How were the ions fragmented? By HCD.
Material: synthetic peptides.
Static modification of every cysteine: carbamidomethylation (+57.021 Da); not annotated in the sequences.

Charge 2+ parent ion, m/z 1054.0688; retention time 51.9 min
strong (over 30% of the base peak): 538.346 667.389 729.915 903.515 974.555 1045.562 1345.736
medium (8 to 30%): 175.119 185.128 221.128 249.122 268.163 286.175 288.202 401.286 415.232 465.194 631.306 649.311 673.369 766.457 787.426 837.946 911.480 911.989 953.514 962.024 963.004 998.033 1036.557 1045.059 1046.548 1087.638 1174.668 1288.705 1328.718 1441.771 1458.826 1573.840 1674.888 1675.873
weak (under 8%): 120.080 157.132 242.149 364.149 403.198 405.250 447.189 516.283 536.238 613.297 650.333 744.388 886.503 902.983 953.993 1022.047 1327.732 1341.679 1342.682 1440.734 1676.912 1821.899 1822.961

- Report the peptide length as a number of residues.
  Length: 19 residues.

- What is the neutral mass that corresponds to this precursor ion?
  The m/z less the proton mass (1.00728), all multiplied by 2, is 2106.123 Da.

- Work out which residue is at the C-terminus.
  R, that is, arginine.

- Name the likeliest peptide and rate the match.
  IATFTDIGNSLAHVEHLLR
Confidence: very high
Next best: none found

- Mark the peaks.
  175.12 is y1 +R | 288.20 is y2 +L | 401.29 is y3 +L | 538.35 is y4 +H | 667.39 is y5 +E | 766.46 is y6 +V | 903.52 is y7 +H | 974.56 is y8 +A | 1087.64 is y9 +L | 1174.67 is y10 +S | 1288.71 is y11 +N | 1345.74 is y12 +G | 673.37 is y12²⁺ | 1458.83 is y13 +I | 729.92 is y13²⁺ | 1573.84 is y14 +D | 787.43 is y14²⁺ | 1674.89 is y15 +T | 837.95 is y15²⁺ | 911.48 is y16²⁺ +F | 185.13 is b2 +IA | 286.18 is b3 +T | 649.31 is b6 +FTD | 1341.68 is b13 | 1440.73 is b14 +V | 1327.73 is y12-H2O | 1328.72 is y12-NH3 | 268.16 is b3-H2O | 415.23 is b4-H2O | 516.28 is b5-H2O | 631.31 is b6-H2O | 744.39 is b7-H2O | 157.13 is a2 | 1045.06 is p-H2O²⁺ | 1045.56 is p-NH3²⁺ | 221.13 is internal TF-CO | 249.12 is internal TF | 364.15 is internal FTD | 465.19 is internal TFTD | 120.08 is imm. F | 911.99 is y16²⁺ iso1 | 1342.68 is b13 iso1

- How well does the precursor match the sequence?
  From the calculated m/z, 1054.0684, an error of +0.4 ppm follows.

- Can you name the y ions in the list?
  y1, y2, y3, y4, y5, y6, y7, y8, y9, y10, y11, y12, y13, y14, y15 and y16.